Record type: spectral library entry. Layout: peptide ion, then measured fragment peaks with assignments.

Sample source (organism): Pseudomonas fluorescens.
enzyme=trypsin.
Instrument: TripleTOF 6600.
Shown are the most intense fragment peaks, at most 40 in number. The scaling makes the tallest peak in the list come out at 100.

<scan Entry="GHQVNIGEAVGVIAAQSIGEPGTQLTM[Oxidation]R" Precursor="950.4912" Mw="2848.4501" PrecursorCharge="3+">
<mz>211.120 228.133 343.161 536.275 649.339 682.339 754.351 795.426 835.402 855.459 906.444 919.464 1005.509 1015.433 1041.530 1048.514 1062.530 1105.529 1116.494 1161.599 1217.531 1218.597 1241.649 1274.680 1305.642 1345.719 1416.751 1419.685 1433.710 1504.743 1801.930 1930.979 1959.931 2058.995 2301.114 2447.255 2511.256 2562.292 2626.292 2853.412</mz>
<int>4 7 10 5 5 5 11 5 6 27 8 100 11 10 18 9 15 64 6 20 8 17 5 9 15 6 6 7 5 4 5 20 9 10 5 31 75 17 62 87</int>
<ann>"" "QV internal" "" "" "b(6)" "" "" "" "b(8)" "y(8)-CH4SO" "b(9)" "y(8)" "b(10)" "" "y(10)-CH4SO" "y(9)" "b(11)" "y(10)" "" "b(12)" "" "" "y(12)-CH4SO" "b(13)" "y(12)" "b(14)" "b(15)" "" "y(13)" "y(14)" "" "b(20)" "" "" "" "" "b(26)-NH3" "" "" ""</ann>
</scan>
ID confidence: high, 99%